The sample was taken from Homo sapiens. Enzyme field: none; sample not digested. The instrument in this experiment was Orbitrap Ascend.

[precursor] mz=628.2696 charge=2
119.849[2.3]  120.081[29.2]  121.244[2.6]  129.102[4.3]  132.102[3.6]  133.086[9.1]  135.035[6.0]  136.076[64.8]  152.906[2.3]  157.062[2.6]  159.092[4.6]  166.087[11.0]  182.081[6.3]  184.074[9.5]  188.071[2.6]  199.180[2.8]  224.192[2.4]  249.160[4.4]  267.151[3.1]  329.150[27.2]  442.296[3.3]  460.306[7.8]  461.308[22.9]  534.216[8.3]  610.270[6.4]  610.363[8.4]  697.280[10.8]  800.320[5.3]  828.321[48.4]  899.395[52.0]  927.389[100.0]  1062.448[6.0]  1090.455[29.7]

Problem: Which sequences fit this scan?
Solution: MRMDYMVYF 0.99

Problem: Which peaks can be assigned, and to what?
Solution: 120.081 = F immonium; 136.076 = Y immonium; 166.087 = y1; 329.150 = y2; 534.216 = b4; 697.280 = b5; 828.321 = b6; 899.395 = a7; 927.389 = b7; 1090.455 = b8

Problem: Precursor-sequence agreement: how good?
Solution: The m/z should be 628.2691 in theory, so the error is +0.9 ppm.